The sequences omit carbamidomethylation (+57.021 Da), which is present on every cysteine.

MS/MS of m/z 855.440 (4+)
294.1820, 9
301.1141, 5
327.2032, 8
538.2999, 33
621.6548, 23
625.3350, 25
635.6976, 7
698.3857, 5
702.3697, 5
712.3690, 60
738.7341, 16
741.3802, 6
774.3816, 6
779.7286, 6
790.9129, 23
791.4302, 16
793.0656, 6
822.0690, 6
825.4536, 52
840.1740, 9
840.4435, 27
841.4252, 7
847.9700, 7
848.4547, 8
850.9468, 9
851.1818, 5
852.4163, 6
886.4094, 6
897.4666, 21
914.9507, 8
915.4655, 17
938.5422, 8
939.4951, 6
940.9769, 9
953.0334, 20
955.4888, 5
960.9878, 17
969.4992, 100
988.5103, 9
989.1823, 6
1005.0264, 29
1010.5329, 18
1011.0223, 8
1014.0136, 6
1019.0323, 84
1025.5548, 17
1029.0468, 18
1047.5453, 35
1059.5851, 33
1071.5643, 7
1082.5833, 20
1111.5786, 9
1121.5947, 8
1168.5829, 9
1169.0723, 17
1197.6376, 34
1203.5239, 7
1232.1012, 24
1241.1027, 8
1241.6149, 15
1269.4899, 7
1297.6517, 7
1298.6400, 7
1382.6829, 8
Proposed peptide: NQLERLQQRVEGEVNSGVGQDGSLLSSPFFK
Match confidence: firm
From protein: Predicted gene, 58354 (Gm58354, A0AAQ4VMW9)
Measured neutral mass: 3417.731 Da
Stretches of unproven order: N1-Q8, R9-E13, P28-F29, F30-K31
What each peak is:
294.1820, 9 "y2"
301.1141, 5 "int GQD"
327.2032, 8 "unassigned"
538.2999, 33 "y4"
621.6548, 23 "unassigned"
625.3350, 25 "y5"
635.6976, 7 "unassigned"
698.3857, 5 "unassigned"
702.3697, 5 "unassigned"
712.3690, 60 "y6"
738.7341, 16 "unassigned"
741.3802, 6 "y14 2+"
774.3816, 6 "unassigned"
779.7286, 6 "b21 3+"
790.9129, 23 "b13 2+"
791.4302, 16 "unassigned"
793.0656, 6 "unassigned"
822.0690, 6 "unassigned"
825.4536, 52 "y7"
840.1740, 9 "unassigned"
840.4435, 27 "b14 2+"
841.4252, 7 "unassigned"
847.9700, 7 "unassigned"
848.4547, 8 "unassigned"
850.9468, 9 "p-H2O 4+"
851.1818, 5 "p-NH3 4+"
852.4163, 6 "unassigned"
886.4094, 6 "unassigned"
897.4666, 21 "b15 2+"
914.9507, 8 "unassigned"
915.4655, 17 "unassigned"
938.5422, 8 "y8"
939.4951, 6 "unassigned"
940.9769, 9 "b16 2+"
953.0334, 20 "unassigned"
955.4888, 5 "unassigned"
960.9878, 17 "b17-NH3 2+"
969.4992, 100 "b17 2+"
988.5103, 9 "unassigned"
989.1823, 6 "unassigned"
1005.0264, 29 "unassigned"
1010.5329, 18 "b8"
1011.0223, 8 "unassigned"
1014.0136, 6 "unassigned"
1019.0323, 84 "b18 2+"
1025.5548, 17 "y9"
1029.0468, 18 "unassigned"
1047.5453, 35 "b19 2+"
1059.5851, 33 "unassigned"
1071.5643, 7 "unassigned"
1082.5833, 20 "y10"
1111.5786, 9 "b20 2+"
1121.5947, 8 "unassigned"
1168.5829, 9 "unassigned"
1169.0723, 17 "b21 2+"
1197.6376, 34 "y11"
1203.5239, 7 "unassigned"
1232.1012, 24 "b23-H2O 2+"
1241.1027, 8 "b23 2+"
1241.6149, 15 "b23 2+ iso1"
1269.4899, 7 "unassigned"
1297.6517, 7 "b24 2+"
1298.6400, 7 "unassigned"
1382.6829, 8 "y13"

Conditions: Organism: Mus musculus. The sample: material: primary hepatocytes; genotype: liver-specific Cluh knockout. Protease: trypsin. Acquisition: HCD on Q Exactive.